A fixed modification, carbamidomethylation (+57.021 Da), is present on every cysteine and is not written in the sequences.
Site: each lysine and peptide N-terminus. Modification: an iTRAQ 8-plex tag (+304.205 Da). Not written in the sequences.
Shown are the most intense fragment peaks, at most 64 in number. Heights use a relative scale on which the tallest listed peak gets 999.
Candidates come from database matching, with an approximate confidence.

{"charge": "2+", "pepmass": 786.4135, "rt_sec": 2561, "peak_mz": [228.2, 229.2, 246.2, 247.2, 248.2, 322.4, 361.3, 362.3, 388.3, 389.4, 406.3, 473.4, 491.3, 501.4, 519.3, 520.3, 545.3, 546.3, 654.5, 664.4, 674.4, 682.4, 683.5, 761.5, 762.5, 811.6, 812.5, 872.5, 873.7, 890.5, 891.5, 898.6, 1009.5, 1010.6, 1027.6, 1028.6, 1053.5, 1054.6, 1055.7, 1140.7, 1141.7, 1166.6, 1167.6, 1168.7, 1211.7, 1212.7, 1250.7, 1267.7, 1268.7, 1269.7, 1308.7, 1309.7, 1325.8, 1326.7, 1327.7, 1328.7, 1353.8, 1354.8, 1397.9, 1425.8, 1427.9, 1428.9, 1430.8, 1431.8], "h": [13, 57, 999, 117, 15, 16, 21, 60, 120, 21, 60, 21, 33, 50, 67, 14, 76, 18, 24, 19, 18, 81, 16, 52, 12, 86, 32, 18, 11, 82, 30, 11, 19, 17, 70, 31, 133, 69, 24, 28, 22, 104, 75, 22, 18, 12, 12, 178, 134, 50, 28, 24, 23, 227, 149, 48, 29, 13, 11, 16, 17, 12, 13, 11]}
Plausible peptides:
- TLYESELADAR (firm)
Mods: only the fixed ones; Elemental formula: C61[13C]7H110N17[15N]O24; Monoisotopic mass: 1570.8146 Da; Error: -1.3 ppm; Explained intensity: 73%; Backbone bonds with an ion: 8 of 10; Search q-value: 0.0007; From protein: Lamin B2 (Lmnb2, D3ZLC1); Protein positions: 90-100; Observed mass: 1570.812 Da
Peak assignments: 246.2 -> y2 +AR | 361.3 -> y3 +D | 545.3 -> y5 +LA | 761.5 -> y7 +SE | 890.5 -> y8 +E | 1053.5 -> y9 +Y | 1166.6 -> y10 +L | 406.3 -> b1 +T | 519.3 -> b2 +L | 682.4 -> b3 +Y | 811.6 -> b4 +E | 1027.6 -> b6 +SE | 1140.7 -> b7 +L | 1211.7 -> b8 +A | 1326.7 -> b9 +D | 229.2 -> y2-17 | 872.5 -> y8-18 | 501.4 -> b2-18 | 664.4 -> b3-18 | 1009.5 -> b6-18 | 1308.7 -> b9-18 | 491.3 -> a2 | 654.5 -> a3 | 520.3 -> b2 M+1 | 546.3 -> y5 M+1 | 683.5 -> b3 M+1 | 762.5 -> y7 M+1 | 812.5 -> b4 M+1 | 873.7 -> y8-18 M+1 | 891.5 -> y8 M+1 | 1028.6 -> b6 M+1 | 1054.6 -> y9 M+1 | 1141.7 -> b7 M+1 | 1167.6 -> y10 M+1 | 1212.7 -> b8 M+1 | 1327.7 -> b9 M+1

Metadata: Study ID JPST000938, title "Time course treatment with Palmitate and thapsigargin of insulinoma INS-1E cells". Sample organism: Rattus rattus. The sample: material: INS-1E insulinoma cells; strain: INS-1E. Digest: trypsin. MS/MS on LTQ Orbitrap Velos, fragmentation by CID. Fragments were measured at unit resolution, so match them within 0.5 m/z.